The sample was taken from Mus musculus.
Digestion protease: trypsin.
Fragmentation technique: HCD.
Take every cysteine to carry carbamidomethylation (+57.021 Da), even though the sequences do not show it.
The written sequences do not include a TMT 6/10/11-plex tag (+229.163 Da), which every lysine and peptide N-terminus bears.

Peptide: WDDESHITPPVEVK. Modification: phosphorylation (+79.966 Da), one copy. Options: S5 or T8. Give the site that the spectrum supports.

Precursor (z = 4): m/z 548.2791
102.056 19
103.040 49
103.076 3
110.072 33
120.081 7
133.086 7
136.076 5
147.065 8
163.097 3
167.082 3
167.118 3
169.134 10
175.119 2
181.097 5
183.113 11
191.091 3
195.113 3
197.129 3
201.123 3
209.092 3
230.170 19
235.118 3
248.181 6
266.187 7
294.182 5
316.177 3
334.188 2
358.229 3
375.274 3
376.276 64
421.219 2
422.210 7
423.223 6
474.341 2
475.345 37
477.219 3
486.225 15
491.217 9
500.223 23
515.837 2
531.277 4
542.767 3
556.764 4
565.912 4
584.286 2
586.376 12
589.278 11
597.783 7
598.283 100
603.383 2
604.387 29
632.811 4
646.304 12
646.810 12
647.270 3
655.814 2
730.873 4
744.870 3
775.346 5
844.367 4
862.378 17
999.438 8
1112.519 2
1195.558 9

The site of modification is T8; the peptide is WDDESHIT[Phospho]PPVEVK. Checked against b(6)++ at 500.223, b(5) at 862.378 and b(6) at 999.438: T8 fits, no fit for S5.

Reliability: high
Interpreted peaks: 376.276 -> y(1) +K; 475.345 -> y(2) +V; 604.387 -> y(3) +E; 531.277 -> b(2) +WD; 646.304 -> b(3) +D; 775.346 -> b(4) +E; 862.378 -> b(5) +S; 999.438 -> b(6) +H; 500.223 -> b(6)++; 1112.519 -> b(7) +I; 556.764 -> b(7)++; 647.270 -> b(8)++ +T[Phospho]; 586.376 -> y(3)-H2O; 294.182 -> y(3)-NH3++; 844.367 -> b(5)-H2O; 491.217 -> b(6)-H2O++; 1195.558 -> b(8)-H3PO4; 598.283 -> b(8)-H3PO4++; 646.810 -> b(9)-H3PO4++; 744.870 -> b(11)-H3PO4++; 167.118 -> internal PP-CO; 169.134 -> internal PV-CO; 195.113 -> internal PP; 197.129 -> internal PV; 423.223 -> internal PPVE; 102.056 -> imm E; 110.072 -> imm H; 230.170 -> intact tag